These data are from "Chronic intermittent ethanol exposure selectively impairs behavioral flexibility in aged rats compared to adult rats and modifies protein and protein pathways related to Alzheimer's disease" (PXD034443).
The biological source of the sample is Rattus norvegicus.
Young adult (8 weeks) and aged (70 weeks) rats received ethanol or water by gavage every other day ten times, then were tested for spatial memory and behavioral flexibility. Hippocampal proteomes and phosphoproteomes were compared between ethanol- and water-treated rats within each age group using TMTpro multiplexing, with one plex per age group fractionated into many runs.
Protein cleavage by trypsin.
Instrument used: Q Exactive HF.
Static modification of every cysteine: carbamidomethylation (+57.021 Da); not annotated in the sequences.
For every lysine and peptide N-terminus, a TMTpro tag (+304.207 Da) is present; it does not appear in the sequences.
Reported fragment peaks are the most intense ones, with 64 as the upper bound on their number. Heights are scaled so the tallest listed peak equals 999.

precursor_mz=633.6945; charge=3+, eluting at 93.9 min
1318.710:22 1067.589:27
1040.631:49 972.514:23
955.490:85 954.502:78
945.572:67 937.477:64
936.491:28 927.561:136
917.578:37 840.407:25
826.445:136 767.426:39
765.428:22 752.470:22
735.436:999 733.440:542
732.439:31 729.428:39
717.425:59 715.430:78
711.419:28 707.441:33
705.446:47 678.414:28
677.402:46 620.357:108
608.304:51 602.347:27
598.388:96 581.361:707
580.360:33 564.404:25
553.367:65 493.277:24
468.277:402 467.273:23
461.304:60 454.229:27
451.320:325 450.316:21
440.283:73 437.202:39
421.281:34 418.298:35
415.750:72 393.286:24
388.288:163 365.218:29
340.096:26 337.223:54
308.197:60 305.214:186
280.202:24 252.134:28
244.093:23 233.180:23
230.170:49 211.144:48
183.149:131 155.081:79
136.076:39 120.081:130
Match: YLPGPLQD(-h2o)MFK, probability 90%
Mods: dehydration on D8
Monoisotopic mass: 1898.0621 Da
Precursor mass error: -0.2 ppm
Explained intensity: 67%
Backbone bonds with an ion: 10 of 10
Observed mass: 1898.062 Da
Ions assigned: 120.081 imm. F; 136.076 imm. Y; 155.081 PG internal; 183.149 LP-CO internal; 211.144 LP internal; 252.134 PGP internal; 305.214 cleaved tag; 365.218 y3++; 440.283 a1+; 451.320 y1+; 468.277 b1+; 493.277 PGPLQ internal; 553.367 a2+; 581.361 b2+; 598.388 y2+; 678.414 b3+; 707.441 a4+; 711.419 y3-H2O+; 717.425 b4-H2O+; 729.428 y3+; 735.436 b4+; 826.445 y4+; 917.578 a6+; 927.561 b6-H2O+; 936.491 y5-H2O+; 937.477 y5-NH3+; 945.572 b6+; 954.502 y5+; 1067.589 y6+; 1318.710 y9+